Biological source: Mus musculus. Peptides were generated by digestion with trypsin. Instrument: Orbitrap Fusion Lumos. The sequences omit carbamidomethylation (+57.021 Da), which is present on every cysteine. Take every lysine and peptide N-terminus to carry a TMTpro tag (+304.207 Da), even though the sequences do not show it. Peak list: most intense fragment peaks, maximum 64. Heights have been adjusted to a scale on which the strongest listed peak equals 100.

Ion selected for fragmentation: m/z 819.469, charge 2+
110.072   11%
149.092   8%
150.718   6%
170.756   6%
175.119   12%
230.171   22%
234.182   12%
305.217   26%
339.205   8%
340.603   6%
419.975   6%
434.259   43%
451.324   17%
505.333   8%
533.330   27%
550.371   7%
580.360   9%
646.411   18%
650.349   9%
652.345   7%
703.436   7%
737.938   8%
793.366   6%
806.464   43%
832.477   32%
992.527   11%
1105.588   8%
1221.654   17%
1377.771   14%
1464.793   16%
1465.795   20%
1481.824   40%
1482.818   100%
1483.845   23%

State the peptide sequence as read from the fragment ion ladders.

Precursor (2+) at m/z 819.469: neutral mass 1636.923 Da.

The y ions, taken from the C-terminus, build up from water plus a proton (19.018):
y1 451.324: +432.306 = K(+304.21)
y2 580.360: +129.036 = E
y4 806.464: +226.104 = possibly E + P
y? 992.527: +186.063 = possibly W, or A + D, or E + G
Gap between the last y ion and the whole peptide (MH+): 645.40 = an unread stretch

We read the b series from the N-terminus, starting from a proton (1.007):
b1 434.259: +433.252 = E with the terminal +304.21
b2 533.330: +99.071 = V
b3 646.411: +113.081 = L/I
b4 703.436: +57.025 = G
b5 832.477: +129.041 = E

From these steps alone: EVLGE(226.104 Da)EK. L stands for leucine or isoleucine, which have the same mass.

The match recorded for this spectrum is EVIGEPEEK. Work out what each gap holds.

- PE: calculated 226.095, observed 226.104
Peptide mass: 1636.917 Da (calculated).

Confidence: high, 99%
Fragment assignments: y_1 (451.324), y_2 (580.360), y_4 (806.464), y_6 (992.527), b_1 (434.259), b_2 (533.330), b_3 (646.411), b_4 (703.436), b_5 (832.477), a_2 (505.333), cleaved tag (305.217)